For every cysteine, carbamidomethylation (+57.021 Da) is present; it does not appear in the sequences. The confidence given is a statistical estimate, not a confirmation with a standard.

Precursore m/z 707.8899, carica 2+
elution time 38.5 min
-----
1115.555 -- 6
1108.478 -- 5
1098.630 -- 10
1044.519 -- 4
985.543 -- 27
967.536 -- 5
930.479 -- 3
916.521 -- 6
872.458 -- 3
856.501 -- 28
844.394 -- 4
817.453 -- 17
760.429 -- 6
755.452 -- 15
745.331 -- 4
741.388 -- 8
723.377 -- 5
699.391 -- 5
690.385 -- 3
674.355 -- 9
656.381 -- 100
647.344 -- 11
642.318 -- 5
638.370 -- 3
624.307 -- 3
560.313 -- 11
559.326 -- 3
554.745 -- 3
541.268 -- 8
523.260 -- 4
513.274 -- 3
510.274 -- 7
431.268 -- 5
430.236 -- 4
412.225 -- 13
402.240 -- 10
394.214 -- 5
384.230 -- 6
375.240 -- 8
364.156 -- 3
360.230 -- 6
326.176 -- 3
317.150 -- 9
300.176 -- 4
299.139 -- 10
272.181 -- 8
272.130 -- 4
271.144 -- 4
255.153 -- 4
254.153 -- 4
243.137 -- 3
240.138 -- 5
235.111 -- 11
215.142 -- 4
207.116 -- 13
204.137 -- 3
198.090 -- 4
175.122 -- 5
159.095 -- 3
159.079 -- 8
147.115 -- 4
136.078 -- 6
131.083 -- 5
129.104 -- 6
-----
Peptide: GTGTLETVPGAAGGVK
Confidence: firm
Modifications: none
Molecular formula: C60H103N17O22
Explained intensity: 58%
Bonds covered: 10 of 15
Residues the ladder does not order: G1-T2, G3-T4, G10-A11, G13-V15
Peak labels: 656.381 = y8 | 856.501 = y10 | 985.543 = y11 | 755.452 = y9 | 412.225 = b5-H2O | 299.139 = b4-H2O | 1098.630 = y12 | 402.240 = a5 | 317.150 = b4 | 741.388 = b8-H2O | 159.079 = b2 | 541.268 = b6-H2O | 129.104 = y1-H2O | 360.230 = y4 | 131.083 = a2 | 431.268 = y5 | 642.318 = b7-H2O | 967.536 = y11-H2O | 254.153 = internal VPG | 147.115 = y1 | 198.090 = b3-H2O | 430.236 = b5 | 215.142 = internal TL | 243.137 = internal LE | 559.326 = y7

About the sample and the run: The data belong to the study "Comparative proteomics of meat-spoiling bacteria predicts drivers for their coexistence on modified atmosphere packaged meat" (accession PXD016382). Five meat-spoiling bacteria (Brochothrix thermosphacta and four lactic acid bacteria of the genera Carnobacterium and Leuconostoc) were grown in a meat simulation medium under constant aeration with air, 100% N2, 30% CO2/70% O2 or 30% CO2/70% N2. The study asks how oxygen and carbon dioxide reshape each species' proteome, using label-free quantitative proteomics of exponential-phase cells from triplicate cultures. The protease here was trypsin. Acquisition: HCD on Q Exactive HF-X.